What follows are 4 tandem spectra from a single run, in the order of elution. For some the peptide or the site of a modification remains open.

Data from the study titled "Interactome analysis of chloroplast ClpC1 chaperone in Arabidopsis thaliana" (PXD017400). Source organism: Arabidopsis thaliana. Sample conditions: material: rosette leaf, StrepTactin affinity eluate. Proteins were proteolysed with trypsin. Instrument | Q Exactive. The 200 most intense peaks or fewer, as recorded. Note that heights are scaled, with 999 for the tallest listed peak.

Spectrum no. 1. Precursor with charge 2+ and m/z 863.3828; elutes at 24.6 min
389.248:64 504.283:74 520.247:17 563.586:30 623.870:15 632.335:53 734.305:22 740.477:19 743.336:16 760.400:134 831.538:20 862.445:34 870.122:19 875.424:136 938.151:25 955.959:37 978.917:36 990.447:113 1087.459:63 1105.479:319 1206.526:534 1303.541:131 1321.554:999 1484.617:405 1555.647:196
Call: GLAYDTS[Formyl]DDQQDITR (90%)
Assignments:
  389.25 y3+
  504.28 y4+
  520.25 b5+
  632.34 y5+
  734.31 y12-NH3++
  760.40 y6+
  875.42 y7+
  990.45 y8+
  1087.46 y9-H2O+
  1105.48 y9+
  1206.53 y10+
  1303.54 y11-H2O+
  1321.55 y11+
  1484.62 y12+
  1555.65 y13+

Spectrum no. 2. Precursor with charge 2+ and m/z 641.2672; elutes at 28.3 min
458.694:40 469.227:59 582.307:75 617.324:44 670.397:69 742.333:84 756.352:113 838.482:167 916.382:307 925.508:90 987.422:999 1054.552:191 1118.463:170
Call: YMAC[Carbamidomethyl]C[Propionamide]LMYR (90%)
Assignments:
  458.69 y6++
  469.23 y3+
  582.31 y4+
  756.35 y5+
  916.38 y6+
  987.42 y7+
  1118.46 y8+

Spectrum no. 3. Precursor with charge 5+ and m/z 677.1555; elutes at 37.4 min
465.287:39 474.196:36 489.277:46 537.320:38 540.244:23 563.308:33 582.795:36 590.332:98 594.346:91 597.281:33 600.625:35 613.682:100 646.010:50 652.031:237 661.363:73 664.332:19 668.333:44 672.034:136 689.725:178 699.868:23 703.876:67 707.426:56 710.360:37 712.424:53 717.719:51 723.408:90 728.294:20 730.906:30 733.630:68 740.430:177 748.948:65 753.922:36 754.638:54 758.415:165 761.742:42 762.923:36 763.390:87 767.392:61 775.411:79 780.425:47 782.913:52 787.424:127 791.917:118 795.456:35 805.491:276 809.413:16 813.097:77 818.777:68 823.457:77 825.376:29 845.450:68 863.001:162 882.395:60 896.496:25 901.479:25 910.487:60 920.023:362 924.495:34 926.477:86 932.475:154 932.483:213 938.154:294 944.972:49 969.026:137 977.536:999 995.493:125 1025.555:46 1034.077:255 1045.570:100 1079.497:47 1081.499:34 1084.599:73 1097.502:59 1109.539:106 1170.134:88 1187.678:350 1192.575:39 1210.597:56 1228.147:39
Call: not identified

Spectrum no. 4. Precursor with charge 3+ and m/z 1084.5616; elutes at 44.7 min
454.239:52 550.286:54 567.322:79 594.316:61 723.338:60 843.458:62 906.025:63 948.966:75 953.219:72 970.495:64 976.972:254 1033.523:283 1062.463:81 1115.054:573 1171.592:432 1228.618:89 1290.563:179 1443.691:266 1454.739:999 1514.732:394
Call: ATGIPLENILYLGGPNIASEVYNKEYANAR at M+1 (65%); or ATGIPLEN[Deamidated]ILYLGGPNIASEVYNKEYANAR (25%)
Either deamidation, or the instrument picked a heavier isotope.
Assignments, assuming the first:
  723.34 y6+
  976.97 y18++
  1033.52 y19++
  1115.05 y20++
  1171.59 y21++
  1443.69 y12+
  1454.74 y26++
  1514.73 y13+